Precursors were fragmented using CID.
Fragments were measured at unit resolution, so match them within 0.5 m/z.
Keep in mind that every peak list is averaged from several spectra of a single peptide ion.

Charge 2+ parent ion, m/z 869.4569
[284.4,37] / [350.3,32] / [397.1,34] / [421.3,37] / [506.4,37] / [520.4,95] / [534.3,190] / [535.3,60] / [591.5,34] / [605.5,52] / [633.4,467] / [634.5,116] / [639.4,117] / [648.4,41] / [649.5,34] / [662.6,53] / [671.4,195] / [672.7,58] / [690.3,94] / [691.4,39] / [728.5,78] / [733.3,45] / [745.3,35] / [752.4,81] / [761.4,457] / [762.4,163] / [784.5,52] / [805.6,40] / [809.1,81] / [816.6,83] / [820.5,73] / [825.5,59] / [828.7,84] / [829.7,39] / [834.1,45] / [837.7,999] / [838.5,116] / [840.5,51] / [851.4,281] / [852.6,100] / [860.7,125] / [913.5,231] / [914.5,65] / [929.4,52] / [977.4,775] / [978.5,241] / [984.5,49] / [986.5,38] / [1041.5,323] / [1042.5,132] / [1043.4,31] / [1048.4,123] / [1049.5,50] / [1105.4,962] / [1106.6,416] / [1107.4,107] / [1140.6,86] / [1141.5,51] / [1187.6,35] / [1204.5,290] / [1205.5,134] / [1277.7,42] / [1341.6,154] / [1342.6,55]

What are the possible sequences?
VAIIHVGAPAGGM[Oxidation]NSATR, probability 99%

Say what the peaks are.
y(7) 752.4
y(10) 977.4
y(11) 1048.4
y(12) 1105.4
y(13) 1204.5
y(14) 1341.6
y(14)²⁺ 671.4
y(16)²⁺ 784.5
b(4) 397.1
b(5) 534.3
b(6) 633.4
b(7) 690.3
b(8) 761.4
b(10) 929.4
b(11) 986.5
b(9)-H2O 840.5
a(5) 506.4
a(6) 605.5
p-H2O²⁺ 860.7
b(5) isotope 535.3
b(6) isotope 634.5
b(7) isotope 691.4
b(8) isotope 762.4
y(10) isotope 978.5
y(11) isotope 1049.5
y(12) isotope 1106.6
y(13) isotope 1205.5
y(14) isotope 1342.6

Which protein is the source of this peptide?
ATP-dependent 6-phosphofructokinase (pfk1, O42938), residues 586 to 603.